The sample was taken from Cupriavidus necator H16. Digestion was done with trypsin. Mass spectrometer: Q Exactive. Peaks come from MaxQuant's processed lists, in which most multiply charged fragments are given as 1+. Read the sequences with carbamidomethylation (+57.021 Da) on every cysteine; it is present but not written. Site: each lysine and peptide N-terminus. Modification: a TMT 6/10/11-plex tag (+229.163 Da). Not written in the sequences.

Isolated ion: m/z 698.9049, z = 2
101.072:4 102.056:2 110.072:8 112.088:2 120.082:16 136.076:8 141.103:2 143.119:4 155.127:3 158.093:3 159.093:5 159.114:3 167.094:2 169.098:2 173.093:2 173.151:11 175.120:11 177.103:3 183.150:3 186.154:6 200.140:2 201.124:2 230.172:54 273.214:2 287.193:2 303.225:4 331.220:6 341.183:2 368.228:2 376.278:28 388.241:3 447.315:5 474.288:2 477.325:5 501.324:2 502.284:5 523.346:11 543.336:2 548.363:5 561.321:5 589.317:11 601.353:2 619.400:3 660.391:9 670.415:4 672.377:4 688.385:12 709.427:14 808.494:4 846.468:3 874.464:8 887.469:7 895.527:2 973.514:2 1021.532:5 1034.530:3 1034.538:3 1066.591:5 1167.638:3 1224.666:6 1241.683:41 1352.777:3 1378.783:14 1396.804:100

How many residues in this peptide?
Its length is 8 residues.

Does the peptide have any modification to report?
None.

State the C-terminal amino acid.
Lysine, symbol K.

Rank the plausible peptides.
#1 TGNSVWFK - 99%

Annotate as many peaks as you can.
precursor	1396.804
tag ion	230.172
y1	376.278
immonium F	120.082
y3	709.427
b5	688.385
y2	523.346
b4	589.317
a5	660.391
b6	874.464
b1	331.220
immonium W	159.093
b3	502.284
a4	561.321
y7	1066.591
b7	1021.532
a1	303.225
y4	808.494
b2	388.241
a6	846.468
y5	895.527
a3	474.288

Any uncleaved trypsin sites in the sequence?
No site was missed.

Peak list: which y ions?
y1, y2, y3, y4, y5 and y7.

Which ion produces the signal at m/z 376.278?
Assignment for m/z 376.278: y1, i.e. the last residue (K), charge 1+.